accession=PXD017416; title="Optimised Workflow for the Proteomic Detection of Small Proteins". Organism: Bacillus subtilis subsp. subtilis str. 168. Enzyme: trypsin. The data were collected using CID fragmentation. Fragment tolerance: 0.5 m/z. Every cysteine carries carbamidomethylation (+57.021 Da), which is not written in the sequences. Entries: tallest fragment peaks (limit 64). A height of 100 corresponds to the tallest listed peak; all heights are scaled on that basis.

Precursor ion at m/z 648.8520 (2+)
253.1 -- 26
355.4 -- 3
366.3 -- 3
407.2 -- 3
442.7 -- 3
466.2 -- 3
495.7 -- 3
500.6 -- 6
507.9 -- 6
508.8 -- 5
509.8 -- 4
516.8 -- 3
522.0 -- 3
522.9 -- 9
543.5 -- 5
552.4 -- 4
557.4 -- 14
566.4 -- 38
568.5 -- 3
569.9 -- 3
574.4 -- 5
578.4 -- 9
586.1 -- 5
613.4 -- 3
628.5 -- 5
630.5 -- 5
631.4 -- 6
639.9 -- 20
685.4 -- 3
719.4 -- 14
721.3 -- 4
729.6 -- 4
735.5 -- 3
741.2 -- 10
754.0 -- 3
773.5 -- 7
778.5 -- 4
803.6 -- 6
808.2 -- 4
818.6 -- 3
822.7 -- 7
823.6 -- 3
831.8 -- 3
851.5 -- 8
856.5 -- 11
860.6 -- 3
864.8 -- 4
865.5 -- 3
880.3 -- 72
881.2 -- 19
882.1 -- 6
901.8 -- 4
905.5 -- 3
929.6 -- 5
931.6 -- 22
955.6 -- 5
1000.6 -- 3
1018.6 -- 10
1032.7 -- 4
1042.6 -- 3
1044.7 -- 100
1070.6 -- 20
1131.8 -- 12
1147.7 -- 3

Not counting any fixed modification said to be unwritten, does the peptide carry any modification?
No, nothing to report.

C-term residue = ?
Phenylalanine, symbol F.

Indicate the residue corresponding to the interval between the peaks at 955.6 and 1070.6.
The separation is 115.0, consistent with aspartate (D) at residue mass 115.0.

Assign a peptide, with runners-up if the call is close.
1. LLDVHPQGAISF - 0.99

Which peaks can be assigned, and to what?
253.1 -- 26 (y2)
355.4 -- 3 (unassigned)
366.3 -- 3 (y3)
407.2 -- 3 (unassigned)
442.7 -- 3 (unassigned)
466.2 -- 3 (unassigned)
495.7 -- 3 (unassigned)
500.6 -- 6 (unassigned)
507.9 -- 6 (unassigned)
508.8 -- 5 (unassigned)
509.8 -- 4 (unassigned)
516.8 -- 3 (unassigned)
522.0 -- 3 (unassigned)
522.9 -- 9 (b10 2+)
543.5 -- 5 (unassigned)
552.4 -- 4 (unassigned)
557.4 -- 14 (b11-H2O 2+)
566.4 -- 38 (b11 2+)
568.5 -- 3 (unassigned)
569.9 -- 3 (unassigned)
574.4 -- 5 (unassigned)
578.4 -- 9 (b5)
586.1 -- 5 (unassigned)
613.4 -- 3 (unassigned)
628.5 -- 5 (unassigned)
630.5 -- 5 (unassigned)
631.4 -- 6 (unassigned)
639.9 -- 20 (parent-H2O 2+)
685.4 -- 3 (unassigned)
719.4 -- 14 (y7)
721.3 -- 4 (unassigned)
729.6 -- 4 (unassigned)
735.5 -- 3 (unassigned)
741.2 -- 10 (unassigned)
754.0 -- 3 (unassigned)
773.5 -- 7 (unassigned)
778.5 -- 4 (unassigned)
803.6 -- 6 (b7)
808.2 -- 4 (unassigned)
818.6 -- 3 (unassigned)
822.7 -- 7 (unassigned)
823.6 -- 3 (unassigned)
831.8 -- 3 (unassigned)
851.5 -- 8 (unassigned)
856.5 -- 11 (y8)
860.6 -- 3 (b8)
864.8 -- 4 (unassigned)
865.5 -- 3 (unassigned)
880.3 -- 72 (unassigned)
881.2 -- 19 (unassigned)
882.1 -- 6 (unassigned)
901.8 -- 4 (unassigned)
905.5 -- 3 (unassigned)
929.6 -- 5 (unassigned)
931.6 -- 22 (b9)
955.6 -- 5 (y9)
1000.6 -- 3 (unassigned)
1018.6 -- 10 (unassigned)
1032.7 -- 4 (unassigned)
1042.6 -- 3 (unassigned)
1044.7 -- 100 (b10)
1070.6 -- 20 (y10)
1131.8 -- 12 (b11)
1147.7 -- 3 (unassigned)

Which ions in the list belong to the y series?
y2, y3, y7, y8, y9 and y10.

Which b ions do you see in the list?
b5, b7, b8, b9, b10 and b11.

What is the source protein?
Iron-uptake system-binding protein (feuA, P40409), residues 71 to 82.